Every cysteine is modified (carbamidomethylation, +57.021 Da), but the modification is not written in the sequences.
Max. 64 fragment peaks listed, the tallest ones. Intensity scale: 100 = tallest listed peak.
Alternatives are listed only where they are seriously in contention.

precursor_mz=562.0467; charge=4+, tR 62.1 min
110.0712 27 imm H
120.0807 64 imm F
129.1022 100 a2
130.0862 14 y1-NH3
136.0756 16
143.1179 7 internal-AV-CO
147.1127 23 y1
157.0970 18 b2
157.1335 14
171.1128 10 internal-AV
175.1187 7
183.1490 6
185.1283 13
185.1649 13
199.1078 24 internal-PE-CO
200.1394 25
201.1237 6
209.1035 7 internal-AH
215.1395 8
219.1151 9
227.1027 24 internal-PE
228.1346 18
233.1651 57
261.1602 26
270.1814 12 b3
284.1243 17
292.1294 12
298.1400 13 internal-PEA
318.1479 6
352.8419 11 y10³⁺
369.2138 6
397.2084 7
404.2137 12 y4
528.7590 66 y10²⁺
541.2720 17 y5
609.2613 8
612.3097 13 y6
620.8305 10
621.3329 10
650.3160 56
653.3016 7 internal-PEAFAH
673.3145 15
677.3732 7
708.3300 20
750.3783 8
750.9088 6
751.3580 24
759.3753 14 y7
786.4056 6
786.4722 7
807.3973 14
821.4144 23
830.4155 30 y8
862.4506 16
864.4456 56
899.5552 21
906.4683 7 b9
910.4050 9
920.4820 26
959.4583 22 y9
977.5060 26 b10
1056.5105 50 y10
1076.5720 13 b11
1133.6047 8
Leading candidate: GVLVGHDVEAVIPEAFAHGAEK, confident
Theoretical neutral mass: 2244.1539 Da
Error: +1.7 ppm
Matched intensity: 51%
Bond coverage: 13 of 21
Peptide ends: one end was not made by the enzyme
Residues the ladder does not order: G1-V2, V4-E9, G19-E21

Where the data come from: Cleaved with trypsin. These are HCD spectra acquired on Orbitrap Exploris 480.